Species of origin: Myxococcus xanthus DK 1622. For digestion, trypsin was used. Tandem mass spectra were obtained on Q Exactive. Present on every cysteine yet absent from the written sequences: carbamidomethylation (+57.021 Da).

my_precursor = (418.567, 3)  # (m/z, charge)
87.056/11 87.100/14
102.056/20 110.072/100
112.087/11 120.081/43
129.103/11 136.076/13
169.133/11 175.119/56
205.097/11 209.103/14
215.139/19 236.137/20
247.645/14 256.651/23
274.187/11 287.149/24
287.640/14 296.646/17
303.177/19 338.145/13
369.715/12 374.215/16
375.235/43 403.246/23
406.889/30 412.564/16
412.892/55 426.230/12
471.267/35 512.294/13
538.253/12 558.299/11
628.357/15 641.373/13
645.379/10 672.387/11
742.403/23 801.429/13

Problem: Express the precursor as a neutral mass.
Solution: The value is 1252.679 Da, the product of (m/z − 1.00728) and 3.

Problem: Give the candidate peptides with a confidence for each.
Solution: FRVPAGNHTVR
Posterior probability: 0.99

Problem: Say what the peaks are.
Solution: 87.056 -> N immonium | 110.072 -> H immonium | 112.087 -> R-NH3 immonium | 120.081 -> F immonium | 175.119 -> y1 | 247.645 -> y4-H2O(2+) | 256.651 -> y4(2+) | 274.187 -> y2 | 287.149 -> b2-NH3 | 375.235 -> y3 | 403.246 -> b3 | 412.564 -> parent-H2O(3+) | 412.892 -> parent-NH3(3+) | 426.230 -> y8(2+) | 512.294 -> y4 | 628.357 -> b6 | 742.403 -> b7

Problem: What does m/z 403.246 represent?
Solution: m/z 403.246: b3, the first 3 residues (FRV), charge 1+.

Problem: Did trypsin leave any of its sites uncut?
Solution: Total missed: 1 (after R2).

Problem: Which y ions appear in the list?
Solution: y1, y2, y3, y4 and y8.

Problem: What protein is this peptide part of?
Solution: Lipoprotein (MXAN_5683, Q1D0K2), residues 381 to 391.